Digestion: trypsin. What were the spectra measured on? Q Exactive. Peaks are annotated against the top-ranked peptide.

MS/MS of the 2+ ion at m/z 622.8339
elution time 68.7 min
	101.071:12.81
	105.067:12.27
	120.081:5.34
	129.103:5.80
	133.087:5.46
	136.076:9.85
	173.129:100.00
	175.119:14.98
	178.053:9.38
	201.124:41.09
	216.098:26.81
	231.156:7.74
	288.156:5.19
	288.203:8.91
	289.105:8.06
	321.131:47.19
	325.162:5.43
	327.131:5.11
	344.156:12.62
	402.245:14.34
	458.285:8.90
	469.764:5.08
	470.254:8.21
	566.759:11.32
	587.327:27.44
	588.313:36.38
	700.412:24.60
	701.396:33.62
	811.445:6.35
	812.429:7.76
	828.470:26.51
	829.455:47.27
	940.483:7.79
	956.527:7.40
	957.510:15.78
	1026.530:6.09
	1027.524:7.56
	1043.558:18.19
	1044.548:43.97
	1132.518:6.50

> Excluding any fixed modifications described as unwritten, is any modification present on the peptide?
Modified: yes (carbamidomethylation on E7).

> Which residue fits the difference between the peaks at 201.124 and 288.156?
That is a gap of 87.032, so it matches serine (S) (residue mass 87.032).

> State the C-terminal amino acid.
Arginine [R].

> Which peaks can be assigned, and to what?
101.07 is Q immonium, 173.13 is a2, 175.12 is y1, 201.12 is b2, 216.10 is int(SQ), 288.16 is b3, 288.20 is y2, 344.16 is int(SQQ), 402.25 is y3, 470.25 is y7-H2O²⁺, 588.31 is y4, 701.40 is y5, 811.45 is y6-H2O, 812.43 is y6-NH3, 829.46 is y6, 940.48 is y7-NH3, 957.51 is y7, 1026.53 is y8-H2O, 1027.52 is y8-NH3, 1044.55 is y8

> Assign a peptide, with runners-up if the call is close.
SLSQQIE[+57.0215]NIR
Certainty: strong, 90%
Other contenders: none in contention

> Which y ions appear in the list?
y1, y2, y3, y4, y5, y6, y7 and y8.

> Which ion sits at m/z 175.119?
m/z 175.119 is due to y1, that is, the last residue (R), charge 1+.